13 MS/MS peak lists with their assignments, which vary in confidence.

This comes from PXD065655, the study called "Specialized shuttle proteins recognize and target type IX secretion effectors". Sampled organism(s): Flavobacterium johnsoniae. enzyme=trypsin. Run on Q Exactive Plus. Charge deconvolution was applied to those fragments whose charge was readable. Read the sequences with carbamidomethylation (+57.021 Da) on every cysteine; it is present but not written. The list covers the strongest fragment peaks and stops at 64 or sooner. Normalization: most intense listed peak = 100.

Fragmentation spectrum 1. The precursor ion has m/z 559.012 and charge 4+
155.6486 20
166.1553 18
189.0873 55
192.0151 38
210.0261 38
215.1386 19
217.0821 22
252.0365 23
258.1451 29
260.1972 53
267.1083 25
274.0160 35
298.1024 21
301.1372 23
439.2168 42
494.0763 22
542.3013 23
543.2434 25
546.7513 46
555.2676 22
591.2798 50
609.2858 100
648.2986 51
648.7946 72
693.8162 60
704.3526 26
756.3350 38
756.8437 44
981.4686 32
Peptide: KYTESISEGEQNNDAKYEK - 90%
Elemental formula: C94H145N25O38
Assignments:
| m/z | ion |
|---|---|
| 189.0873 | internal-ES-CO |
| 217.0821 | internal-ES |
| 258.1451 | y2-H2O |
| 439.2168 | y3 |
| 546.7513 | y9-NH3^2 |
| 555.2676 | y9^2 |
| 591.2798 | b5-H2O |
| 609.2858 | b5 |
| 648.2986 | y11^2 |
| 648.7946 | y11^2 iso1 |
| 704.3526 | b6-H2O |
| 756.3350 | y13^2 |
| 756.8437 | y13^2 iso1 |
| 981.4686 | y8 |

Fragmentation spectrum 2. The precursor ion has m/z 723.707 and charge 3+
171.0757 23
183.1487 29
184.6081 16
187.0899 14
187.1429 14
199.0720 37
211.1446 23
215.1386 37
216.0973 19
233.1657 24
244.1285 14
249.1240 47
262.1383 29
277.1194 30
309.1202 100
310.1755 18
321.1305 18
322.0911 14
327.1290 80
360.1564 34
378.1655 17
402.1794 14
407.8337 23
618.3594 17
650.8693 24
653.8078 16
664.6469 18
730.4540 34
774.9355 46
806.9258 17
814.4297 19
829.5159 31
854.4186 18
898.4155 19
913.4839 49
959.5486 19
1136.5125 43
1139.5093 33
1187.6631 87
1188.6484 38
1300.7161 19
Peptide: ESQFETFITQEVIQKVDK - 90%
Elemental formula: C97H153N23O33
Assignments:
| m/z | ion |
|---|---|
| 199.0720 | b2-H2O |
| 244.1285 | y2-H2O |
| 262.1383 | y2 |
| 327.1290 | b3-H2O |
| 360.1564 | internal-FET-H2O |
| 378.1655 | internal-FET |
| 650.8693 | y11^2 |
| 730.4540 | y6 |
| 774.9355 | y13^2 |
| 829.5159 | y7 |
| 1187.6631 | y10 |

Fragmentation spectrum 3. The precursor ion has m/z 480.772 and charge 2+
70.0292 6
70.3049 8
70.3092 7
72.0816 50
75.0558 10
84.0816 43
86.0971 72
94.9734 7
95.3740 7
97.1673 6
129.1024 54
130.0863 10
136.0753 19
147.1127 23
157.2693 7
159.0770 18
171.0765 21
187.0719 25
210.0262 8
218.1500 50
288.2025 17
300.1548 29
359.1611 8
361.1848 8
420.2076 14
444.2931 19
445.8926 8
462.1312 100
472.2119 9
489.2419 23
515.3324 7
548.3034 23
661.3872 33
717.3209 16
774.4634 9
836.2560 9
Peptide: DALIKSDAK - 99%
Elemental formula: C41H73N11O15
Assignments:
| m/z | ion |
|---|---|
| 84.0816 | Imm-K-NH3 |
| 86.0971 | Imm-L/I |
| 129.1024 | y1-H2O |
| 130.0863 | y1-NH3 |
| 147.1127 | y1 |
| 159.0770 | a2 |
| 187.0719 | b2 |
| 218.1500 | y2 |
| 300.1548 | b3 |
| 420.2076 | y4 |
| 548.3034 | y5 |
| 661.3872 | y6 |

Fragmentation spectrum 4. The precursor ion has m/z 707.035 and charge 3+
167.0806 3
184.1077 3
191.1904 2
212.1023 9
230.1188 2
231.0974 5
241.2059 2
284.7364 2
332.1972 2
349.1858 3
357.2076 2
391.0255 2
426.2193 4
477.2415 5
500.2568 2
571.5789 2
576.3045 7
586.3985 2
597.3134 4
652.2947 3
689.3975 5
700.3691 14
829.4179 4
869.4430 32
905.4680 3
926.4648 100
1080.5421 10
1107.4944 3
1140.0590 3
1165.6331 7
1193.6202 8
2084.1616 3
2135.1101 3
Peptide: RPTGELTNPNLPESINNPR - 90%
Elemental formula: C89H147N29O31
Assignments:
| m/z | ion |
|---|---|
| 184.1077 | internal-NP-CO |
| 212.1023 | internal-NP |
| 426.2193 | b8-H2O^2 |
| 500.2568 | y4 |
| 597.3134 | b11^2 |
| 700.3691 | y6 |
| 829.4179 | y7 |
| 869.4430 | b8 |
| 926.4648 | y8 |
| 1080.5421 | b10 |
| 1165.6331 | a11 |
| 1193.6202 | b11 |

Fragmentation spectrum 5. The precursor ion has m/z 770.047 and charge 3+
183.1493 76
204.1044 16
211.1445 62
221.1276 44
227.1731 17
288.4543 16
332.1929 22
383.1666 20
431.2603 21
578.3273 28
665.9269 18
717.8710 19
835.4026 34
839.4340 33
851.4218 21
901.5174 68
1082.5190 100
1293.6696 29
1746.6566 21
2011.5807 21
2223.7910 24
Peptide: TFQTLDFYPINENFFVNAK - 90%
Elemental formula: C110H154N24O31
Assignments:
| m/z | ion |
|---|---|
| 221.1276 | a2 |
| 332.1929 | y3 |
| 431.2603 | y4 |
| 578.3273 | y5 |
| 835.4026 | b7-H2O |
| 839.4340 | y7 |
| 1082.5190 | y9 |

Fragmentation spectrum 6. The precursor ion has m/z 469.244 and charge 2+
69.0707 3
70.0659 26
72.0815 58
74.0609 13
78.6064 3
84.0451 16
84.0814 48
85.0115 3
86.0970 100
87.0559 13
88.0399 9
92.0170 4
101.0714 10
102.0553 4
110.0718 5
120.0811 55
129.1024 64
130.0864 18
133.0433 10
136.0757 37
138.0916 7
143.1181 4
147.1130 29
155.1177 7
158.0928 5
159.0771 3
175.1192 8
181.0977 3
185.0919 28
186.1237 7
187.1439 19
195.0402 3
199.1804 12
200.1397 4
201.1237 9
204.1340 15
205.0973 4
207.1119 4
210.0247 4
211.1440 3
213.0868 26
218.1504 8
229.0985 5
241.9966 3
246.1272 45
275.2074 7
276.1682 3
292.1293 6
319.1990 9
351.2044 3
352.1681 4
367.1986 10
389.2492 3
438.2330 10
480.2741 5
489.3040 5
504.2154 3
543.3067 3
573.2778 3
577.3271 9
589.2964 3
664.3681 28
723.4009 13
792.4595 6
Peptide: CISPIYGK - 99%
Elemental formula: C42H68N10O12S
Assignments:
| m/z | ion |
|---|---|
| 70.0659 | Imm-P |
| 84.0814 | Imm-K-NH3 |
| 86.0970 | Imm-L/I |
| 129.1024 | y1-H2O |
| 130.0864 | y1-NH3 |
| 133.0433 | a1 |
| 136.0757 | Imm-Y |
| 147.1130 | y1 |
| 186.1237 | y2-H2O |
| 204.1340 | y2 |
| 246.1272 | a2 |
| 367.1986 | y3 |
| 480.2741 | y4 |
| 577.3271 | y5 |
| 664.3681 | y6 |

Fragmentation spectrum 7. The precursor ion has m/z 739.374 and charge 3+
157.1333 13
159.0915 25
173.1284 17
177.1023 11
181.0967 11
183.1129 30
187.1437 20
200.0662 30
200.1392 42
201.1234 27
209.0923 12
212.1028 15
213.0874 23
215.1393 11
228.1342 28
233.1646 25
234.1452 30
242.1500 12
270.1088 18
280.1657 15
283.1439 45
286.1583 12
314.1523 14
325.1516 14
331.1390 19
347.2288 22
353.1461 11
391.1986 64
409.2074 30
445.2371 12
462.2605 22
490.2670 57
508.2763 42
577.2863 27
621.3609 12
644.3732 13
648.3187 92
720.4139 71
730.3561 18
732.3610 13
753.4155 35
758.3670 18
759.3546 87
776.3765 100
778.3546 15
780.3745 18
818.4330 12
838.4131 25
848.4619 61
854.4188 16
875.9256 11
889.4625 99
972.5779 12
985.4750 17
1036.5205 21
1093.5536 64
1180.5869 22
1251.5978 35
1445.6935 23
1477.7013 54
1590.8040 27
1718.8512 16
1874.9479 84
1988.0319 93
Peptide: EPVTVLNPDGTGFIQADDLSK - 99%
Elemental formula: C97H154N24O35
Assignments:
| m/z | ion |
|---|---|
| 173.1284 | internal-VT-CO |
| 183.1129 | internal-VT-H2O |
| 200.1392 | internal-LN-CO |
| 201.1234 | internal-VT |
| 209.0923 | b2-H2O |
| 212.1028 | internal-NP |
| 213.0874 | internal-PD |
| 228.1342 | internal-LN |
| 234.1452 | y2 |
| 242.1500 | internal-IQ |
| 270.1088 | internal-PDG |
| 347.2288 | y3 |
| 409.2074 | b4-H2O |
| 445.2371 | y8^2 |
| 462.2605 | y4 |
| 508.2763 | b5-H2O |
| 577.2863 | y5 |
| 621.3609 | b6-H2O |
| 648.3187 | y6 |
| 732.3610 | y14^2 |
| 753.4155 | b7 |
| 758.3670 | y7-H2O |
| 759.3546 | y7-NH3 |
| 776.3765 | y7 |
| 780.3745 | y15-H2O^2 |
| 889.4625 | y8 |
| 1036.5205 | y9 |
| 1093.5536 | y10 |
| 1180.5869 | b12 |
| 1251.5978 | y12 |
| 1445.6935 | y14-H2O |

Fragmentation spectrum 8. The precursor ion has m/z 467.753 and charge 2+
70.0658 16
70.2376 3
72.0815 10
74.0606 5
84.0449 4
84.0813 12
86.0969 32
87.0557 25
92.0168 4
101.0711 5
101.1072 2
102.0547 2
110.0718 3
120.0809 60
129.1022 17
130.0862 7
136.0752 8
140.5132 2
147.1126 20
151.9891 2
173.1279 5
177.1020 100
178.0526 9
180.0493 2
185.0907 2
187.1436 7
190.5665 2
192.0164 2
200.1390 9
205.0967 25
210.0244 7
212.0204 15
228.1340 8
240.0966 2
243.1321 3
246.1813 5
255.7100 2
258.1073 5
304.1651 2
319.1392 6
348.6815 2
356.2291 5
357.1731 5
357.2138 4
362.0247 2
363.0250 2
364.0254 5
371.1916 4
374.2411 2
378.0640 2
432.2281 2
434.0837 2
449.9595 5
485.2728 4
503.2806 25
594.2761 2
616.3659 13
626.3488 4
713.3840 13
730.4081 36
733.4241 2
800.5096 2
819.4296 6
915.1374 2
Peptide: GFNIEQVK - 99%
Elemental formula: C42H67N11O13
Assignments:
| m/z | ion |
|---|---|
| 72.0815 | Imm-V |
| 84.0449 | Imm-E-H2O |
| 84.0813 | Imm-K-NH3 |
| 86.0969 | Imm-L/I |
| 87.0557 | Imm-N |
| 101.0711 | Imm-Q |
| 101.1072 | Imm-K |
| 102.0547 | Imm-E |
| 120.0809 | Imm-F |
| 129.1022 | y1-H2O |
| 130.0862 | y1-NH3 |
| 147.1126 | y1 |
| 177.1020 | a2 |
| 200.1390 | internal-NI-CO |
| 205.0967 | b2 |
| 228.1340 | internal-NI |
| 240.0966 | internal-EQ-H2O |
| 243.1321 | internal-IE |
| 246.1813 | y2 |
| 258.1073 | internal-EQ |
| 319.1392 | b3 |
| 356.2291 | y3-H2O |
| 357.2138 | y3-NH3 |
| 371.1916 | internal-IEQ |
| 374.2411 | y3 |
| 432.2281 | b4 |
| 485.2728 | y4-H2O |
| 503.2806 | y4 |
| 616.3659 | y5 |
| 713.3840 | y6-NH3 |
| 730.4081 | y6 |

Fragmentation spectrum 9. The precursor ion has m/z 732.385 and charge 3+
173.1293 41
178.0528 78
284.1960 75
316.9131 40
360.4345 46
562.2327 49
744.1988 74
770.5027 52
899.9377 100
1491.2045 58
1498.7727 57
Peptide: IAVIGENAIKM(ox)M(ox)TVGGGSSSLK - 60%
Assignments:
| m/z | ion |
|---|---|
| 284.1960 | b3 |
| 899.9377 | y18^2 |
| 1498.7727 | y15 |

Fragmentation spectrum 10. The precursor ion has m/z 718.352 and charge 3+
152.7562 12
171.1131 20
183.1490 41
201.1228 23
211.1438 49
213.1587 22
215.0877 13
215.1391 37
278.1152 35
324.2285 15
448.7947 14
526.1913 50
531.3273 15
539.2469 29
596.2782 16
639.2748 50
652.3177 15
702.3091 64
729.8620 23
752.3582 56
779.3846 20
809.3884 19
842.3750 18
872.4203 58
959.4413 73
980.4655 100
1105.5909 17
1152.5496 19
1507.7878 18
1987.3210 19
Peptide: SDDAHIILDLTSGIYNYDK - 90%
Elemental formula: C95H145N23O34
Assignments:
| m/z | ion |
|---|---|
| 171.1131 | internal-GI |
| 215.1391 | internal-LT |
| 278.1152 | internal-YN |
| 526.1913 | b5 |
| 539.2469 | y4 |
| 639.2748 | b6 |
| 702.3091 | y5 |
| 752.3582 | b7 |
| 872.4203 | y7 |
| 959.4413 | y8 |
| 980.4655 | b9 |

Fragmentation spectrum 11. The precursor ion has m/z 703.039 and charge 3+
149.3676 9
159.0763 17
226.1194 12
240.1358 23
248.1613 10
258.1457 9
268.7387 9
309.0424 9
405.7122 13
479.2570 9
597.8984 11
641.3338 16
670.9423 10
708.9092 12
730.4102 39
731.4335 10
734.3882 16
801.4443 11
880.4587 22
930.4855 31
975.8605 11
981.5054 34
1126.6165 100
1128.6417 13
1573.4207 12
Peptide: SAEKPQPAATPVEAPKQETK - 90%
Elemental formula: C91H151N25O32
Assignments:
| m/z | ion |
|---|---|
| 159.0763 | b2 |
| 226.1194 | internal-PQ |
| 240.1358 | internal-PAA |
| 248.1613 | y2 |
| 258.1457 | internal-EK |
| 641.3338 | b6 |
| 730.4102 | y6 |
| 801.4443 | y7 |
| 880.4587 | b9 |
| 930.4855 | y8 |
| 981.5054 | b10 |
| 1126.6165 | y10 |

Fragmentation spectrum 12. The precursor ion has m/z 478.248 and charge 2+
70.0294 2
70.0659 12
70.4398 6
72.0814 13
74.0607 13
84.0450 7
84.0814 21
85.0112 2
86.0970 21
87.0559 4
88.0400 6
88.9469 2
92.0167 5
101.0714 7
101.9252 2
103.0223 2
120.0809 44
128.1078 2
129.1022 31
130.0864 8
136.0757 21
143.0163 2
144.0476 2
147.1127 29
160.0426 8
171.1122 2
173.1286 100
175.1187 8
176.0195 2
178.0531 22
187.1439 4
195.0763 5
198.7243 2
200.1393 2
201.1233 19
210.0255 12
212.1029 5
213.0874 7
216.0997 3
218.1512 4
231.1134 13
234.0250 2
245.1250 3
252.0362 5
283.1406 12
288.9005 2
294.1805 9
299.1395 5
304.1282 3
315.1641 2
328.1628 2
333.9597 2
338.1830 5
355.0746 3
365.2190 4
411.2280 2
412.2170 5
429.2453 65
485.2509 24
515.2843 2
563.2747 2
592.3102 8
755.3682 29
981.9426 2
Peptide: TVYYPNAK - 99%
Elemental formula: C45H66N10O13
Assignments:
| m/z | ion |
|---|---|
| 70.0659 | Imm-P |
| 72.0814 | Imm-V |
| 74.0607 | a1 |
| 84.0814 | Imm-K-NH3 |
| 87.0559 | Imm-N |
| 129.1022 | y1-H2O |
| 130.0864 | y1-NH3 |
| 136.0757 | Imm-Y |
| 147.1127 | y1 |
| 173.1286 | a2 |
| 200.1393 | y2-H2O |
| 201.1233 | b2 |
| 212.1029 | internal-PN |
| 218.1512 | y2 |
| 283.1406 | internal-PNA |
| 315.1641 | y3-NH3 |
| 412.2170 | y4-NH3 |
| 429.2453 | y4 |
| 592.3102 | y5 |
| 755.3682 | y6 |

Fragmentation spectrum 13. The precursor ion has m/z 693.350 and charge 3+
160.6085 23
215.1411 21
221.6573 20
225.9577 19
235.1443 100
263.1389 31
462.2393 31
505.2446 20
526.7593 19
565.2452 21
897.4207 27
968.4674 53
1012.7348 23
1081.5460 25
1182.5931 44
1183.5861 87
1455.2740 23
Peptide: YVGFSTAAVTLAACEGPVHK - 90%
Elemental formula: C93H144N24O28S
Assignments:
| m/z | ion |
|---|---|
| 215.1411 | internal-TL |
| 235.1443 | a2 |
| 263.1389 | b2 |
| 897.4207 | y8 |
| 968.4674 | y9 |
| 1081.5460 | y10 |
| 1182.5931 | y11 |